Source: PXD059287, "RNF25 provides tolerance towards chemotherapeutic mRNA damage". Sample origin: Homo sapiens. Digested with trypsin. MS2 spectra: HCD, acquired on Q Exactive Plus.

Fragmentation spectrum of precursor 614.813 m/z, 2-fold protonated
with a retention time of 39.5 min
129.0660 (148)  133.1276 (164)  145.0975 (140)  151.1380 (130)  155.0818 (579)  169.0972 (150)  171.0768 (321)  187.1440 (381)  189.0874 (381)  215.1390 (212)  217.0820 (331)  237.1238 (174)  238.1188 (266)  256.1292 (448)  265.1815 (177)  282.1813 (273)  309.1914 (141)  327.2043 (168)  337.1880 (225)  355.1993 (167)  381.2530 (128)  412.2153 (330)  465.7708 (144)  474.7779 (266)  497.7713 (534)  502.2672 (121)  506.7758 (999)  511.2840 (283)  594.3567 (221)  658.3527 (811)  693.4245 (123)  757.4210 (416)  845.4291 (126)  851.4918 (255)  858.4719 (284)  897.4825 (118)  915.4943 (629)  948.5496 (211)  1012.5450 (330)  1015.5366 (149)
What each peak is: y1 at 151.1380, y2 at 265.1815, y3 at 412.2153, y4 at 511.2840, y5 at 658.3527, y6 at 757.4210, y7 at 858.4719, y8 at 915.4943, y9 at 1012.5450, y9++ at 506.7758, b2 at 217.0820, y1-H2O at 133.1276, y5-CH4SO at 594.3567, y6-CH4SO at 693.4245, y8-CH4SO at 851.4918, y8-H2O at 897.4825, y9-CH4SO at 948.5496, y9-CH4SO++ at 474.7779, y9-H2O++ at 497.7713, a2 at 189.0874, internal PG at 155.0818, internal PGT-H2O at 238.1188, internal PGT at 256.1292, internal PGTV at 355.1993, internal PGTVF at 502.2672
Peptide call: TDPGTVFVM(ox)NK(+4) 99%
Modified residues: oxidation on M9 and a SILAC label on K11
Calculated mass: 1227.6107 Da
Share of listed intensity explained: 75%
Bonds covered: 9 of 10
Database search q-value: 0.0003